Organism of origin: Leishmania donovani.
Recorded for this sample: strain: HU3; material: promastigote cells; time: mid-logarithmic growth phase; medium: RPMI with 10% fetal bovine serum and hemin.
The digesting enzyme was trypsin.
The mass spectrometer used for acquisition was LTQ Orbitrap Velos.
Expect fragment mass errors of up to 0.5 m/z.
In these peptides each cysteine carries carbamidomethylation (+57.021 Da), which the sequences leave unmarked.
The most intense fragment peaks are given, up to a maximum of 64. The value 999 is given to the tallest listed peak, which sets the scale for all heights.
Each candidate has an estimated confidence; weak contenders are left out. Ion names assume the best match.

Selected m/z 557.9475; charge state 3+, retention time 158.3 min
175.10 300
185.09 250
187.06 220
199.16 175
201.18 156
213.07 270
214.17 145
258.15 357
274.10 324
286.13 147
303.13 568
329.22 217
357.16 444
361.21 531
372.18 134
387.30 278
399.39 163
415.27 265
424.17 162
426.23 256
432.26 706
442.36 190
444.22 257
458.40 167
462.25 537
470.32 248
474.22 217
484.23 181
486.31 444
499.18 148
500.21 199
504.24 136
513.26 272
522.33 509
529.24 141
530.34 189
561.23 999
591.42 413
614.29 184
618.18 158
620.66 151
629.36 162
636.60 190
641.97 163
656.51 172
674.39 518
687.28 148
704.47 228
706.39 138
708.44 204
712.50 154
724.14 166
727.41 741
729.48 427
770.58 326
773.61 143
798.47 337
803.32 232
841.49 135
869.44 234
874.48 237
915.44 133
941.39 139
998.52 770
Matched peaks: 175.10: y1; 303.13: y2; 432.26: y3; 561.23: y4; 674.39: y5; 803.32: y6; 874.48: y7; 187.06: b2; 258.15: b3; 357.16: b4; 486.31: b5; 614.29: b6; 727.41: b7; 798.47: b8; 869.44: b9; 998.52: b10; 415.27: y3-NH3; 426.23: b9-H2O²⁺; 329.22: a4
Putative peptide: DAAVEQLAAELEEQR
Match confidence: 0.99
Mods: none | Elemental formula: C69H114N20O28 | Bond coverage: 13 of 14 | Observed mass: 1670.821 Da